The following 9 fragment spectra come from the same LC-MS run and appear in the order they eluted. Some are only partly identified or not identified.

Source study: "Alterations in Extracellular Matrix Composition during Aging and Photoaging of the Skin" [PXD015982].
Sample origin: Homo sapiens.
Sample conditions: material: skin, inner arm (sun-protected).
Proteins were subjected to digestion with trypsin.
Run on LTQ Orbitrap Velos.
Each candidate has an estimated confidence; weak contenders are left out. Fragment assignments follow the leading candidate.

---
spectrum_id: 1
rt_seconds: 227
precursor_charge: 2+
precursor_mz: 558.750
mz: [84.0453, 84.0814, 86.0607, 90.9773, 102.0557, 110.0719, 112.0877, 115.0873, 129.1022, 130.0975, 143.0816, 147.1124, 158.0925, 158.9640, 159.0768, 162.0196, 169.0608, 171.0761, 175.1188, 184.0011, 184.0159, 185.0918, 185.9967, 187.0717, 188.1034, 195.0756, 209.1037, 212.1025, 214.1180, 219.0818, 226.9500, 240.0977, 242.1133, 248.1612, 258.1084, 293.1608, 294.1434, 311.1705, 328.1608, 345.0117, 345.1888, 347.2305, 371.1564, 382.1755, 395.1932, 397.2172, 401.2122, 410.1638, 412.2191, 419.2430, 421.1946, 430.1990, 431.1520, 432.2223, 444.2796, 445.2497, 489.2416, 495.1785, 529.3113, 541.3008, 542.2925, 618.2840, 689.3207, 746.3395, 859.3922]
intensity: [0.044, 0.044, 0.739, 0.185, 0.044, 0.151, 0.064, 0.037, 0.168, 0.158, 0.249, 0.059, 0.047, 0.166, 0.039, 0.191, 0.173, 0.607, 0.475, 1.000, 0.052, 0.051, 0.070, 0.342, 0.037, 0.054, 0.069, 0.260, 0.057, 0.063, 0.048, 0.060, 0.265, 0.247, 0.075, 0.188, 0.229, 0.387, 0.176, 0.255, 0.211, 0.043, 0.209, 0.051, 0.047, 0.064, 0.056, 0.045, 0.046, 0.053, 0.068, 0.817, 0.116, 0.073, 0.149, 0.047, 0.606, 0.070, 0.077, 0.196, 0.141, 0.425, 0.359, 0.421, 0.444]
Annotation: {"175.1188": "y1 +R", "345.1888": "y3 +P(+15.99)G", "432.2223": "y4 +S", "489.2416": "y5 +G", "618.2840": "y6 +E", "689.3207": "y7 +A", "746.3395": "y8 +G", "859.3922": "y9 +P(+15.99)", "430.1990": "y9^2+", "187.0717": "b2 +EG", "258.1084": "b3 +A", "371.1564": "b4 +P(+15.99)", "158.0925": "y1-NH3", "328.1608": "y3-NH3", "421.1946": "y9-H2O^2+", "169.0608": "b2-H2O", "240.0977": "b3-H2O", "410.1638": "b5-H2O", "102.0557": "a1", "159.0768": "a2", "143.0816": "internal P(+15.99)G-CO", "171.0761": "internal P(+15.99)G", "185.0918": "internal AP(+15.99)", "242.1133": "internal GAP(+15.99)", "84.0453": "E-H2O immonium", "112.0877": "R-NH3 immonium"}
Leading candidate: EGAP(+15.99)GAEGSP(+15.99)GR
Confidence: 75%
Alternatives: none close

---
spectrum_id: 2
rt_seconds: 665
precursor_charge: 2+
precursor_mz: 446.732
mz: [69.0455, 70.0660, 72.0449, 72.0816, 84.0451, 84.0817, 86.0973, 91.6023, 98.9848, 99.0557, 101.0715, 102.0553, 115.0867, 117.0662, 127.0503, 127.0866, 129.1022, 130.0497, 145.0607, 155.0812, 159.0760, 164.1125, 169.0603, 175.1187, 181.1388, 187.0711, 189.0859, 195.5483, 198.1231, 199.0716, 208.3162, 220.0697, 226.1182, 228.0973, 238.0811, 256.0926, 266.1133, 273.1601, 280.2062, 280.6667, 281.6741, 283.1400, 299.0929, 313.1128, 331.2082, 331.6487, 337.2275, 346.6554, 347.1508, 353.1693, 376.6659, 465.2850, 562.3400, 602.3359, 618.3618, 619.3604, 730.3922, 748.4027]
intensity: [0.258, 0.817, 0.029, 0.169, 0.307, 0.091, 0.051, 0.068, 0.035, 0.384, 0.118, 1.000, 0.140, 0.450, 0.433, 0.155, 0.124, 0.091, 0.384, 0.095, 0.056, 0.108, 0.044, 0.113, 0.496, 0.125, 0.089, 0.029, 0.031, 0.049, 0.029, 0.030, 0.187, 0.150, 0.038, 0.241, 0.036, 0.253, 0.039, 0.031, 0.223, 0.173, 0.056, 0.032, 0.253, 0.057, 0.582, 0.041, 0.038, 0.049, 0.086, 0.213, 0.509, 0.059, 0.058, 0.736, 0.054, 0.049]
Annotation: {"181.1388": "y1 +R(+6.02)", "280.2062": "y2 +V", "337.2275": "y3 +G", "465.2850": "y4 +Q", "562.3400": "y5 +P", "281.6741": "y5^2+", "619.3604": "y6 +G", "748.4027": "y7 +E", "145.0607": "b2 +GS", "164.1125": "y1-NH3", "273.1601": "y5-NH3^2+", "602.3359": "y6-NH3", "730.3922": "y7-H2O", "127.0503": "b2-H2O", "256.0926": "b3-H2O", "313.1128": "b4-H2O", "117.0662": "a2", "127.0866": "internal GP-CO", "155.0812": "internal GP", "159.0760": "internal EG-CO", "169.0603": "internal EG-H2O", "187.0711": "internal EG", "198.1231": "internal PQ-CO", "226.1182": "internal PQ", "283.1400": "internal GPQ", "70.0660": "P immonium", "72.0816": "V immonium", "84.0451": "E-H2O immonium", "101.0715": "Q immonium", "102.0553": "E immonium"}
Leading candidate: GSEGPQGVR(+6.02)
Confidence: 99%
Alternatives: none close
Formula: C29[13C]6H59N13O14; Calculated monoisotopic mass: 891.4506 Da; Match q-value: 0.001

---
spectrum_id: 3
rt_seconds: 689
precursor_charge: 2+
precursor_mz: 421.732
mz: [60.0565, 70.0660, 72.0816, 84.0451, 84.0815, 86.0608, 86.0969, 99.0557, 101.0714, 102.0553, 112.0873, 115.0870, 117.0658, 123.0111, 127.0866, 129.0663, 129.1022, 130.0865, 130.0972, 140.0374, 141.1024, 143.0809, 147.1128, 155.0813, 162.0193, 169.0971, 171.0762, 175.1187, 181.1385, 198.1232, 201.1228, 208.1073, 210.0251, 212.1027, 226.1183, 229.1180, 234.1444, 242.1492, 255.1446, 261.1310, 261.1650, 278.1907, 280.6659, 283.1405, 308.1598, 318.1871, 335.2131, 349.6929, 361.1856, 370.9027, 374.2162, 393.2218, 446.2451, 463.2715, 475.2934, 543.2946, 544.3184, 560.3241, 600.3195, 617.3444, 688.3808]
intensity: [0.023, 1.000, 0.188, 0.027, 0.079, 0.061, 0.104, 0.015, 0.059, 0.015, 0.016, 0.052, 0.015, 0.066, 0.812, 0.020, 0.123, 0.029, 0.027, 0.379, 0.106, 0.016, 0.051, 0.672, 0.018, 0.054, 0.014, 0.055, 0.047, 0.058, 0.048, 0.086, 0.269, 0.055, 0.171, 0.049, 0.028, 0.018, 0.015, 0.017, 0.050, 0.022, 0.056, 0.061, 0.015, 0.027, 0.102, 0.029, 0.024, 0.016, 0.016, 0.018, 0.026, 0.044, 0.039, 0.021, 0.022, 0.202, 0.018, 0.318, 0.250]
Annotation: {"181.1385": "y1 +R(+6.02)", "278.1907": "y2 +P", "335.2131": "y3 +G", "463.2715": "y4 +Q", "560.3241": "y5 +P", "280.6659": "y5^2+", "617.3444": "y6 +G", "688.3808": "y7 +A", "393.2218": "y8^2+ +P", "155.0813": "b2 +GP", "226.1183": "b3 +A", "283.1405": "b4 +G", "261.1650": "y2-NH3", "318.1871": "y3-NH3", "446.2451": "y4-NH3", "543.2946": "y5-NH3", "600.3195": "y6-NH3", "208.1073": "b3-H2O", "127.0866": "a2", "198.1232": "a3", "255.1446": "a4", "129.0663": "internal AG", "141.1024": "internal PA-CO", "169.0971": "internal PA", "70.0660": "P immonium", "84.0451": "Q-NH3 immonium", "101.0714": "Q immonium"}
Leading candidate: GPAGPQGPR(+6.02)
Confidence: 99%
Alternatives: none close
Formula: C29[13C]6H57N13O11; Calculated monoisotopic mass: 841.4502 Da; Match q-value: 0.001

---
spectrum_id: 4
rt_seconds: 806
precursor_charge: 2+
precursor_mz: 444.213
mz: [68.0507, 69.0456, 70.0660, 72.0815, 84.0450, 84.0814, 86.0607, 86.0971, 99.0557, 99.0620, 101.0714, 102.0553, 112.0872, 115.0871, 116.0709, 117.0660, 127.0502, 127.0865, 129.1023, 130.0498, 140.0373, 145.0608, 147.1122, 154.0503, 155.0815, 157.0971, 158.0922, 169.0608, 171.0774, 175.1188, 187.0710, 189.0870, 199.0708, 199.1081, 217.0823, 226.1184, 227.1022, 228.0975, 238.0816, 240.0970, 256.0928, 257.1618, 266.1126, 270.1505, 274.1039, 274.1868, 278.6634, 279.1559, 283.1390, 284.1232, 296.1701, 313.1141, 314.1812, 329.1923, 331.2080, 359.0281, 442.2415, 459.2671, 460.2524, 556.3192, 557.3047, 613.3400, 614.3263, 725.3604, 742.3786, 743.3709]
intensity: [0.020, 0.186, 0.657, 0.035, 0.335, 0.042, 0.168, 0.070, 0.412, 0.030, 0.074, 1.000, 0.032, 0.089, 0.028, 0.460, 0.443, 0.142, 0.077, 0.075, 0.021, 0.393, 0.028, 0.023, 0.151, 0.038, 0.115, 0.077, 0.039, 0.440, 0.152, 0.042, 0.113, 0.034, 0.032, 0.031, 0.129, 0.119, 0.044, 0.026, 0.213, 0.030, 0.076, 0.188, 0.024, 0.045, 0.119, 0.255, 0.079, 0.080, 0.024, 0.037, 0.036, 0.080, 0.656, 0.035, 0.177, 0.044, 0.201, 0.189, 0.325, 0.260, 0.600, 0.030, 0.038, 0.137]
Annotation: {"175.1188": "y1 +R", "274.1868": "y2 +V", "331.2080": "y3 +G", "460.2524": "y4 +Q(+0.98)", "557.3047": "y5 +P", "279.1559": "y5^2+", "614.3263": "y6 +G", "743.3709": "y7 +E", "145.0608": "b2 +GS", "274.1039": "b3 +E", "158.0922": "y1-NH3", "257.1618": "y2-NH3", "314.1812": "y3-NH3", "442.2415": "y4-H2O", "725.3604": "y7-H2O", "127.0502": "b2-H2O", "256.0928": "b3-H2O", "313.1141": "b4-H2O", "117.0660": "a2", "127.0865": "internal GP-CO", "129.1023": "internal GV-CO", "155.0815": "internal GP", "157.0971": "internal GV", "169.0608": "internal EG-H2O", "187.0710": "internal EG", "189.0870": "internal SE-CO", "199.0708": "internal SE-H2O", "199.1081": "internal PQ(+0.98)-CO", "217.0823": "internal SE", "227.1022": "internal PQ(+0.98)", "266.1126": "internal EGP-H2O", "284.1232": "internal EGP", "70.0660": "P immonium", "72.0815": "V immonium", "84.0450": "E-H2O immonium", "102.0553": "E immonium", "112.0872": "R-NH3 immonium"}
Leading candidate: GSEGPQ(+0.98)GVR
Confidence: 95%
Alternatives: none close
Formula: C35H58N12O15; Calculated monoisotopic mass: 886.4145 Da; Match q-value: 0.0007

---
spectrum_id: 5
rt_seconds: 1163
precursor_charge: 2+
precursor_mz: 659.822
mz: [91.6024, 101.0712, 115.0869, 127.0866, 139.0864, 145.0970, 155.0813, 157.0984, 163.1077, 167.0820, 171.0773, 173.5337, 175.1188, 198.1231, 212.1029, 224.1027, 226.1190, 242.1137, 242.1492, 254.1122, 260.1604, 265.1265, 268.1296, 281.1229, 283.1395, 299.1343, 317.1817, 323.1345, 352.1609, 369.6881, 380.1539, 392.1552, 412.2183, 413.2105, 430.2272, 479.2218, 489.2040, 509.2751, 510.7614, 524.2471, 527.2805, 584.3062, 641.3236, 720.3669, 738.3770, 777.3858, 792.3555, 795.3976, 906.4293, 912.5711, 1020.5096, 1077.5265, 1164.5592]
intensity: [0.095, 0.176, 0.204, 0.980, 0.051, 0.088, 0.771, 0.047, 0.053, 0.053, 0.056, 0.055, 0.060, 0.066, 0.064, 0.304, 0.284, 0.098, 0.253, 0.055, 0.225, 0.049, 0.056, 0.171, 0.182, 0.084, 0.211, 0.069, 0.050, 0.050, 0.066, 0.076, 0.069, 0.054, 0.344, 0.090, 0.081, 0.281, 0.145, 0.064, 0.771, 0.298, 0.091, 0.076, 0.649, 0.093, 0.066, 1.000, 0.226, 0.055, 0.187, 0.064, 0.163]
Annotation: {"260.1604": "y2 +P(+15.99)K", "317.1817": "y3 +G", "430.2272": "y4 +P(+15.99)", "527.2805": "y5 +P", "584.3062": "y6 +G", "641.3236": "y7 +G", "738.3770": "y8 +P", "369.6881": "y8^2+", "795.3976": "y9 +G", "1020.5096": "y11 +PQ", "510.7614": "y11^2+", "1077.5265": "y12 +G", "1164.5592": "y13 +S", "155.0813": "b2 +GP", "242.1137": "b3 +S", "299.1343": "b4 +G", "524.2471": "b6 +PQ", "792.3555": "b10", "242.1492": "y2-H2O", "412.2183": "y4-H2O", "906.4293": "y10-NH3", "224.1027": "b3-H2O", "281.1229": "b4-H2O", "127.0866": "a2", "171.0773": "internal P(+15.99)G", "198.1231": "internal PQ-CO", "212.1029": "internal GPG", "226.1190": "internal PQ", "268.1296": "internal GPP(+15.99)", "283.1395": "internal GPQ", "479.2218": "internal PGGPP(+15.99)G", "101.0712": "Q immonium"}
Leading candidate: GPSGPQGPGGPP(+15.99)GP(+15.99)K
Confidence: 75%
Alternatives: none close

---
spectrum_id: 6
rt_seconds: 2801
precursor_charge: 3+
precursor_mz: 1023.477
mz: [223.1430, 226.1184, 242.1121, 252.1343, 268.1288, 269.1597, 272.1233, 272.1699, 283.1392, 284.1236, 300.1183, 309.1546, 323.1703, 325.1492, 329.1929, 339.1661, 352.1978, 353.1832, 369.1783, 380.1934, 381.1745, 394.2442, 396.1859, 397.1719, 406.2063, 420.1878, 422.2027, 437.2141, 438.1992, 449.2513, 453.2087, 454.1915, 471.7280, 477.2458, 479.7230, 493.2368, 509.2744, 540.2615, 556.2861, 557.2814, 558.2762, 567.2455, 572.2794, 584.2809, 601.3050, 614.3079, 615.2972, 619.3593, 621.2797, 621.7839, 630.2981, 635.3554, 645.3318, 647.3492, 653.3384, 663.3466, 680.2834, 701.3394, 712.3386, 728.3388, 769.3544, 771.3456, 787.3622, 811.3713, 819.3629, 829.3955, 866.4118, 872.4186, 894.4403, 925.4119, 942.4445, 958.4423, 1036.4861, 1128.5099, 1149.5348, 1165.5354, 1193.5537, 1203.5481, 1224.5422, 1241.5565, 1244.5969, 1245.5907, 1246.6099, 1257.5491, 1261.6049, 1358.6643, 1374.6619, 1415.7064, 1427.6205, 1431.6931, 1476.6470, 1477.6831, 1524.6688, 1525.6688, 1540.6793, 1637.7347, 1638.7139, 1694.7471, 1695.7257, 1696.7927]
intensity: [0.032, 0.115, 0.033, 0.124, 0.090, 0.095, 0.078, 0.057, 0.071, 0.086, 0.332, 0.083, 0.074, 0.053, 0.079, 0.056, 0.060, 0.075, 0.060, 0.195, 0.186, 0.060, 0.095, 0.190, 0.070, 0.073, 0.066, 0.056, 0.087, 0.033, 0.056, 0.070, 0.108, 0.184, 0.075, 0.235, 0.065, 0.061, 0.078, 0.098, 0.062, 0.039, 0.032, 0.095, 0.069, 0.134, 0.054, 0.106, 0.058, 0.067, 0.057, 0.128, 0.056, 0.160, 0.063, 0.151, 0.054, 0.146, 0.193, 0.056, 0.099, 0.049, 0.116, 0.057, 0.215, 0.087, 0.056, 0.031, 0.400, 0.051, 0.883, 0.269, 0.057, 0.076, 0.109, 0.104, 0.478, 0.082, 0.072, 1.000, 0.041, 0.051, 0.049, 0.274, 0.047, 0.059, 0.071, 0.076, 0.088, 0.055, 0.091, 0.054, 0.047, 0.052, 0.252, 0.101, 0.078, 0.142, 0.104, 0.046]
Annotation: {"272.1699": "y2 +PR", "329.1929": "y3 +G", "557.2814": "y5 +PM", "614.3079": "y6 +G", "701.3394": "y7 +S", "829.3955": "y9 +GA", "942.4445": "y10 +P(+15.99)", "471.7280": "y10^2+", "1128.5099": "y12 +GE", "1241.5565": "y13 +P(+15.99)", "621.2797": "y13^2+", "1427.6205": "y15 +GE", "1540.6793": "y16 +P(+15.99)", "1637.7347": "y17 +P", "819.3629": "y17^2+", "1694.7471": "y18 +G", "1203.5481": "y25^2+", "663.3466": "b8", "1246.6099": "b14", "1374.6619": "b15 +Q", "1431.6931": "b16 +G", "540.2615": "y5-NH3", "925.4119": "y10-NH3", "1224.5422": "y13-NH3", "323.1703": "b4-H2O", "645.3318": "b8-H2O", "226.1184": "internal PGA", "242.1121": "internal P(+15.99)GA", "252.1343": "internal GPP", "268.1288": "internal P(+15.99)GP", "283.1392": "internal GPQ", "300.1183": "internal P(+15.99)GE", "309.1546": "internal GPPG", "325.1492": "internal GPP(+15.99)G", "380.1934": "internal PGPQ", "396.1859": "internal QGPP(+15.99)", "397.1719": "internal PP(+15.99)GE", "422.2027": "internal P(+15.99)GPPG", "437.2141": "internal PGPQG", "477.2458": "internal PPGAPG", "493.2368": "internal P(+15.99)GPPGA", "584.2809": "internal PGPQGF", "621.7839": "y13^2+ iso1"}
Leading candidate: GLP(+15.99)GPPGAPGPQGFQGPP(+15.99)GEP(+15.99)GEP(+15.99)GASGPMGPR
Confidence: 30%
Alternatives: GLPGPP(+15.99)GAPGPQGFQGPP(+15.99)GEP(+15.99)GEP(+15.99)GASGPMGPR, 5%

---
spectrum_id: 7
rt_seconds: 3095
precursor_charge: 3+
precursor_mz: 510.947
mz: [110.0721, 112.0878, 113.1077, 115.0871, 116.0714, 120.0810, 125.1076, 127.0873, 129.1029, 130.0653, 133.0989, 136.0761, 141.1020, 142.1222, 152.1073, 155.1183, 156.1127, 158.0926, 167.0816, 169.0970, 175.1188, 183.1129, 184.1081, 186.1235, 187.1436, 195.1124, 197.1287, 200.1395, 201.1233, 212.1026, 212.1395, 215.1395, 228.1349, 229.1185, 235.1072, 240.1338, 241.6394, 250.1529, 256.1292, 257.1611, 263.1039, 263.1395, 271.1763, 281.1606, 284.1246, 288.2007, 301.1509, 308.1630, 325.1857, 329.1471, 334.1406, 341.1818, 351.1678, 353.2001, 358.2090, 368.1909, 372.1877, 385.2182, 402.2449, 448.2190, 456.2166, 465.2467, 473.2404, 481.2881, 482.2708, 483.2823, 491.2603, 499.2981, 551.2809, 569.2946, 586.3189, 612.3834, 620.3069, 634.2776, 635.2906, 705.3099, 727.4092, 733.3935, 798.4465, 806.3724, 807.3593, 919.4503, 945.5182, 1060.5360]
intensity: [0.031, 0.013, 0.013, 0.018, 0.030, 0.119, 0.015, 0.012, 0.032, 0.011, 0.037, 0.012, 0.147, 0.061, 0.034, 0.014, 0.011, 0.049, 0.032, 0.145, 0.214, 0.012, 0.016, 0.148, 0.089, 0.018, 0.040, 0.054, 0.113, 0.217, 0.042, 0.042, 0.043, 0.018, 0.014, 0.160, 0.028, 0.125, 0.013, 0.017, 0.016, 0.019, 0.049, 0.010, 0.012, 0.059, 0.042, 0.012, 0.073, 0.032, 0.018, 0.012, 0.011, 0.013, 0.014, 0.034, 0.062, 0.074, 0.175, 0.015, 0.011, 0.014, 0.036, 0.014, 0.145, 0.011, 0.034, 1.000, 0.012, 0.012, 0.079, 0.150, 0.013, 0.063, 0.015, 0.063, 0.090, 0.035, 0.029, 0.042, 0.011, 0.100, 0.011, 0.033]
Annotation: {"175.1188": "y1 +R", "288.2007": "y2 +L", "402.2449": "y3 +N", "499.2981": "y4 +P", "250.1529": "y4^2+", "612.3834": "y5 +I", "727.4092": "y6 +D", "798.4465": "y7 +A", "945.5182": "y8 +F", "1060.5360": "y9 +D", "215.1395": "b2 +LT", "586.3189": "b5 +AK(+57.02)D", "733.3935": "b6 +F", "919.4503": "b8 +AD", "158.0926": "y1-NH3", "271.1763": "y2-NH3", "385.2182": "y3-NH3", "481.2881": "y4-H2O", "482.2708": "y4-NH3", "241.6394": "y4-NH3^2+", "197.1287": "b2-H2O", "569.2946": "b5-NH3", "187.1436": "a2", "184.1081": "internal PN-CO", "200.1395": "internal NL-CO", "201.1233": "internal DI-CO", "212.1026": "internal PN", "228.1349": "internal NL", "229.1185": "internal DI", "235.1072": "internal DF-CO", "257.1611": "internal AK(+57.02)", "263.1039": "internal DF", "301.1509": "internal K(+57.02)D", "325.1857": "internal IPN", "334.1406": "internal DFA", "358.2090": "internal TAK(+57.02)", "372.1877": "internal AK(+57.02)D", "448.2190": "internal K(+57.02)DF", "112.0878": "R-NH3 immonium", "120.0810": "F immonium"}
Leading candidate: LTAK(+57.02)DFADIPNLR
Confidence: 70%
Alternatives: none close

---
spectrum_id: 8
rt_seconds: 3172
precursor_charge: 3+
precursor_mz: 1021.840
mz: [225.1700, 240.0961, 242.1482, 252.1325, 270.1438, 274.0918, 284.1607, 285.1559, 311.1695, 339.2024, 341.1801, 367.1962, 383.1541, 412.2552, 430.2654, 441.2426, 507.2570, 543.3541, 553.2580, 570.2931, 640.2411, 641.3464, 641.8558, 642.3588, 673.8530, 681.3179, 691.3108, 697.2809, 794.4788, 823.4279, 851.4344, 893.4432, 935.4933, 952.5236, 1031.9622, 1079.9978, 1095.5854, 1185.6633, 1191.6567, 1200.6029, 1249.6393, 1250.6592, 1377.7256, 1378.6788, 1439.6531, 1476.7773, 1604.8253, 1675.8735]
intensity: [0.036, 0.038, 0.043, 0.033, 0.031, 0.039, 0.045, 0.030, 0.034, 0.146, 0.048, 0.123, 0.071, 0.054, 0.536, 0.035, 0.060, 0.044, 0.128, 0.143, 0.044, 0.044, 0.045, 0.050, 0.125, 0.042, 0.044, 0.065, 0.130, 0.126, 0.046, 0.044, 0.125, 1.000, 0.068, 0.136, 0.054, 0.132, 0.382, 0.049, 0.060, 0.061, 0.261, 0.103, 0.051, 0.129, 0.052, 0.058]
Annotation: {"430.2654": "y4", "543.3541": "y5 +L", "794.4788": "y8 +PPG", "1095.5854": "y11 +PM(+15.99)G", "1249.6393": "y13 +PG", "673.8530": "y14^2+ +P", "893.4432": "y19^2+", "284.1607": "b3 +GIP(+15.99)", "341.1801": "b4 +G", "851.4344": "b9", "412.2552": "y4-H2O", "1185.6633": "y13-CH4SO", "641.8558": "y14-CH4SO^2+", "823.4279": "a9", "252.1325": "internal GPP", "311.1695": "internal GPVG", "367.1962": "internal P(+15.99)GPV", "383.1541": "internal P(+15.99)GPD", "553.2580": "internal P(+15.99)GPVGE", "642.3588": "y14-CH4SO^2+ iso1"}
Leading candidate: GIP(+15.99)GPVGEQGLP(+15.99)GSP(+15.99)GPDGPPGPM(+15.99)GPPGLP(+15.99)GLK
Confidence: 25%
Alternatives: GIP(+15.99)GPVGEQGLP(+15.99)GSP(+15.99)GPDGPPGP(+15.99)MGPPGLP(+15.99)GLK, 5%

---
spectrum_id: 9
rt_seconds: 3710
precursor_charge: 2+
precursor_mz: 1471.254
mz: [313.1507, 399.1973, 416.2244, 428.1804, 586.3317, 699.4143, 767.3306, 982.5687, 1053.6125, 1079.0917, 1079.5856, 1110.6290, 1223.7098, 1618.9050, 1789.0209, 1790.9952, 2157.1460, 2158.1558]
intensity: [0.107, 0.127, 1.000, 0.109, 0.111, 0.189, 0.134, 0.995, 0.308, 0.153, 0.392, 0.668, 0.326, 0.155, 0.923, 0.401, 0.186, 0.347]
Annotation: {"416.2244": "y4", "586.3317": "y6 +GL", "699.4143": "y7 +L", "982.5687": "y10 +P(+15.99)GI", "1053.6125": "y11 +A", "1110.6290": "y12 +G", "1223.7098": "y13 +L", "1618.9050": "y17", "1789.0209": "y19 +P(+15.99)G", "2157.1460": "y23", "1079.0917": "y23^2+", "428.1804": "b5", "399.1973": "y4-NH3", "767.3306": "b10-H2O", "2158.1558": "y23 iso1"}
Leading candidate: GPSGEAGTAGPP(+15.99)GTP(+15.99)GPQGLLGAP(+15.99)GILGLPGSR
Confidence: 35%
Alternatives: none close